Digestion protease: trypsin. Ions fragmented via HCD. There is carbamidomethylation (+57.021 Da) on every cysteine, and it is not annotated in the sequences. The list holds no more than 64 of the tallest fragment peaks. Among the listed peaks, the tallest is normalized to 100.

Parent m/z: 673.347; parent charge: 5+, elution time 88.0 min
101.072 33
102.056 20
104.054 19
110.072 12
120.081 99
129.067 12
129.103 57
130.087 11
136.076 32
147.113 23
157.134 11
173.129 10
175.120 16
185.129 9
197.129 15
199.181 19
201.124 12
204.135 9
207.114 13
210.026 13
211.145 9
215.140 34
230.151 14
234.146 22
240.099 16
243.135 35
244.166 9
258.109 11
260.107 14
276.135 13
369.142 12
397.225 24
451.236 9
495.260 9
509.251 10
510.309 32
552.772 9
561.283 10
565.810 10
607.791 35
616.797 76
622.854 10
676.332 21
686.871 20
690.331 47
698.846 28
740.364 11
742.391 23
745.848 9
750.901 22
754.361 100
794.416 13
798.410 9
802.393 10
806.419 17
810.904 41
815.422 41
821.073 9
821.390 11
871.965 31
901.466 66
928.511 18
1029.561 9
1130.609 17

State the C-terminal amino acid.
Lysine (K)

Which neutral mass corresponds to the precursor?
3361.699 Da, the result of (m/z minus 1.00728) times 5.

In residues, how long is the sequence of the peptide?
It has 28 residues.

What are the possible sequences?
#1 MQLEHHQLSQFQLLEQEITKPVENDISK - secure

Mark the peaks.
101.072 = immonium Q, 102.056 = immonium E, 104.054 = immonium M, 110.072 = immonium H, 120.081 = immonium F, 129.103 = y1-H2O, 130.087 = y1-NH3, 147.113 = y1, 173.129 = internal LS-CO, 197.129 = internal PV, 201.124 = internal LS, 215.140 = internal IT, 230.151 = internal TK, 234.146 = y2, 240.099 = internal EQ-H2O, 243.135 = internal LE, 258.109 = internal EQ, 260.107 = b2, 276.135 = internal QF, 451.236 = y8^2, 509.251 = b8^2, 552.772 = b9^2, 565.810 = y10^2, 607.791 = b10-H2O^2, 616.797 = b10^2, 686.871 = y12^2, 690.331 = b11^2, 742.391 = y13-NH3^2, 745.848 = b12-NH3^2, 750.901 = y13^2, 754.361 = b12^2, 802.393 = b13-NH3^2, 806.419 = y14-H2O^2, 810.904 = b13^2, 815.422 = y14^2, 871.965 = y15^2, 901.466 = y8, 928.511 = y16^2, 1029.561 = y9, 1130.609 = y10

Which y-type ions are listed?
y1, y2, y8, y9, y10, y12, y13, y14, y15 and y16.

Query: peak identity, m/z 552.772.
The signal at m/z 552.772 corresponds to b9^2, namely the first 9 residues (MQLEHHQLS), charge 2+.

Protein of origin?
Enhancer of filamentation 1 (NEDD9, Q14511), residues 659 to 686.

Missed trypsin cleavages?
There are none.